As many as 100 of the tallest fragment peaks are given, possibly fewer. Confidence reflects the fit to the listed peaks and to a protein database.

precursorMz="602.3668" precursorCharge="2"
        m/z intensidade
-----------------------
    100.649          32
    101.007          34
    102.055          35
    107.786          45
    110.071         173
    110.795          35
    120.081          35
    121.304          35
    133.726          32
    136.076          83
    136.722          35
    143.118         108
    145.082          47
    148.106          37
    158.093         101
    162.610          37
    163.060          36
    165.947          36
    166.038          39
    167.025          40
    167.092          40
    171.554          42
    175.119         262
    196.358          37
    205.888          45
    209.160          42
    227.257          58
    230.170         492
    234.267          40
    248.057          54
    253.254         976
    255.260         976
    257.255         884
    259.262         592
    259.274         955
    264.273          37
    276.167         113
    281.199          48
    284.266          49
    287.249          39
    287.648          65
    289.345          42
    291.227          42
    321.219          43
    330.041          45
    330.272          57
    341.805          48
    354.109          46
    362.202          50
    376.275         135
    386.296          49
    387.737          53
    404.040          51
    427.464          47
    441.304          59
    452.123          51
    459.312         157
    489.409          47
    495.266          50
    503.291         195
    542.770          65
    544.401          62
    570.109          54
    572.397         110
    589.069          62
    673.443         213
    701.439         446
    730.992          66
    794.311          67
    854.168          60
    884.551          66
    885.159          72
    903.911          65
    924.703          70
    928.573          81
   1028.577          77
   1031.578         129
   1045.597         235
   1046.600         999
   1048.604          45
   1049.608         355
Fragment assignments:
175.119,y1 +R
276.167,y2 +T
503.291,y4 +IN
459.312,b2 +K[+229.1629]T
572.397,b3 +L
701.439,b4 +E
928.573,b6 +IN
158.093,y1-NH3
441.304,b2-H2O
330.272,a1
544.401,a3
673.443,a4
102.055,imm E
230.170,cleaved tag
Candidate: K[+229.1629]TLEINTR
Reliability: 60%

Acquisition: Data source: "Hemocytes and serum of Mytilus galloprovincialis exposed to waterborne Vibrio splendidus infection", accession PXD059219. The sample was prepared from Mytilus galloprovincialis. Experimental condition: run type: fraction series; material: hemocytes; tmt mix: 5 control and 5 Vibrio splendidus infected pools; fraction: high pH fraction 4. Digestion protease: trypsin. Instrument for these spectra: LTQ Orbitrap Elite.